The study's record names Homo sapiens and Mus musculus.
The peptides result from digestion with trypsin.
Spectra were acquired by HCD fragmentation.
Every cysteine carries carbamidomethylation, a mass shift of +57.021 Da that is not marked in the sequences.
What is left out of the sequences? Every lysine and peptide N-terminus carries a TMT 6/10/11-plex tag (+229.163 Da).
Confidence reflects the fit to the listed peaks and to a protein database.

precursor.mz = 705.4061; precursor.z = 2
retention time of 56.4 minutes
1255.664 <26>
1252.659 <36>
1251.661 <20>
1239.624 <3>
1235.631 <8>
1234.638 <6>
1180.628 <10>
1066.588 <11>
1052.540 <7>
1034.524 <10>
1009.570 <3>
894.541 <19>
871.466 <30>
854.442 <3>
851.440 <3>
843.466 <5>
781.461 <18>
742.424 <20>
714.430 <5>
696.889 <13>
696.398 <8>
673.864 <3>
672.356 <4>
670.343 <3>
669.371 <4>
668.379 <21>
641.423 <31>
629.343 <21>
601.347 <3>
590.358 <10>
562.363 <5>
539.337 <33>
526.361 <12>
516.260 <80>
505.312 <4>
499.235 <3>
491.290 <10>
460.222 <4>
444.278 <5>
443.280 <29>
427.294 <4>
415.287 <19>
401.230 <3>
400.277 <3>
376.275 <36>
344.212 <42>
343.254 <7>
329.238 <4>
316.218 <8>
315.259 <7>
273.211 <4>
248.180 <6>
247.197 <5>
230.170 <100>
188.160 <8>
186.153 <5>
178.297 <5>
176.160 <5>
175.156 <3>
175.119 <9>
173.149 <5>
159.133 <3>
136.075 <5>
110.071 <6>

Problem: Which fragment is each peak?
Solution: 230.17 -> whole tag | 516.26 -> b3 | 344.21 -> b1 | 376.28 -> y1 | 539.34 -> y2 | 871.47 -> b6 | 668.38 -> y3 | 629.34 -> b4 | 742.42 -> b5 | 894.54 -> y5 | 781.46 -> y4 | 696.89 -> parent-NH3^2+ | 1066.59 -> y7 | 1034.52 -> b7 | 316.22 -> a1 | 696.40 -> parent-H2O^2+ | 714.43 -> a5 | 136.08 -> Imm-Y | 854.44 -> b6-NH3 | 401.23 -> b2 | 601.35 -> a4 | 499.24 -> b3-NH3 | 1009.57 -> y6

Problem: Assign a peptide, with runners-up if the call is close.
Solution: NGDILEYK [0.99]

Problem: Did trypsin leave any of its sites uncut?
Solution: Zero missed sites.

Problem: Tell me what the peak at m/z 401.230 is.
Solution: You are looking at b2 at m/z 401.230, which corresponds to the first 2 residues (NG), charge 1+.

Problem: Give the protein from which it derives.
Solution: Talin-2 (TLN2, Q9Y4G6, Homo sapiens), residues 77 to 84 (other genes whose proteins hold it: 1).

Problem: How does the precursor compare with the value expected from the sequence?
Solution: Calc. m/z 705.4057, error +0.6 ppm.